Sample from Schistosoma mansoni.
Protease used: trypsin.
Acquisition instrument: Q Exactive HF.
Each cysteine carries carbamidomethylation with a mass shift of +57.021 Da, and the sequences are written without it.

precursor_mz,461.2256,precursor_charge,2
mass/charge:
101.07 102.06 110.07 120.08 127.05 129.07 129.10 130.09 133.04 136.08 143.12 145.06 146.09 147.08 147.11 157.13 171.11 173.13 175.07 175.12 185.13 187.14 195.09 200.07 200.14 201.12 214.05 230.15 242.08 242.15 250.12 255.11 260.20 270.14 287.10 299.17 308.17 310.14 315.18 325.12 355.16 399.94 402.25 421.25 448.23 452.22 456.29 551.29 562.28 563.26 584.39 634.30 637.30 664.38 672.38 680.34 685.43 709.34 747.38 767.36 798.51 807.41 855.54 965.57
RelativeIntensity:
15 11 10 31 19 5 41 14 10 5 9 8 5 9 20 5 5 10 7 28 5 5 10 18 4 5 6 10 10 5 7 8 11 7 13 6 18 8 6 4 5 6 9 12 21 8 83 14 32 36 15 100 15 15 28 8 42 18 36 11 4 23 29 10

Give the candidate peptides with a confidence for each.
* SSLADCLR (0.99)

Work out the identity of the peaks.
133.04 imm(C(cam)), 147.08 a(2), 175.07 b(2), 175.12 y(1), 270.14 b(3)-H2O, 448.23 y(3), 452.22 prec-H2O²⁺, 563.26 y(4), 634.30 y(5), 747.38 y(6)

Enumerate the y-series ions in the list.
y1, y3, y4, y5 and y6.

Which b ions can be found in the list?
b2.

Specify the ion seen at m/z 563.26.
The ion at m/z 563.26 is y(4), corresponding to the last 4 residues (DCLR), charge 1+.

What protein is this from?
Putative WD-repeat protein (A0A3Q0KRN3), residues 31 to 38; number of other genes with the same peptide: 2.